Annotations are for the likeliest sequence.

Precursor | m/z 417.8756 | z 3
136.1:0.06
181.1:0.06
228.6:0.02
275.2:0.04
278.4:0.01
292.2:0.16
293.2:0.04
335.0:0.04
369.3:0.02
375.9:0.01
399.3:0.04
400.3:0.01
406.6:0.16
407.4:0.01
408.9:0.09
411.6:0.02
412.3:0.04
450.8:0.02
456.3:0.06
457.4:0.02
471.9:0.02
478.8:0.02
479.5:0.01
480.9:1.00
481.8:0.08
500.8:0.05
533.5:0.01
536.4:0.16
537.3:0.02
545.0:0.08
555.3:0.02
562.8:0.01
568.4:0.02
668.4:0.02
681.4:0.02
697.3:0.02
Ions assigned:
456.3	y4
668.4	y6
335.0	y6++
480.9	y8++
545.0	y9++
292.2	b2
697.3	b5
275.2	b2-NH3
457.4	y4 isotope
Ranking:
* YQYELVSHGR	near certain, 99%
Modified residues: none | Elemental formula: C56H82N16O17 | Calculated mass: 1250.6044 Da | Share of listed intensity explained: 58% | Backbone bonds with an ion: 5 of 9 | Neutral mass: 1250.605 Da

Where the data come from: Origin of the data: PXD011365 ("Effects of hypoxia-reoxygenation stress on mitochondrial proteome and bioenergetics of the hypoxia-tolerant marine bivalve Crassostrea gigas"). Sample organism: Magallana gigas. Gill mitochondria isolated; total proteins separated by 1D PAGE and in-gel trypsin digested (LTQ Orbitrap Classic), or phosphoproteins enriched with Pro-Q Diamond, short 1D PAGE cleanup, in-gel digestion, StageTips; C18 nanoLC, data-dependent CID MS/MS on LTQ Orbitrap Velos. Sample details: material: gill mitochondria; extract: phosphoprotein-enriched mitochondrial proteins. Digestion enzyme: trypsin. Fragment m/z values are accurate only to about 0.5.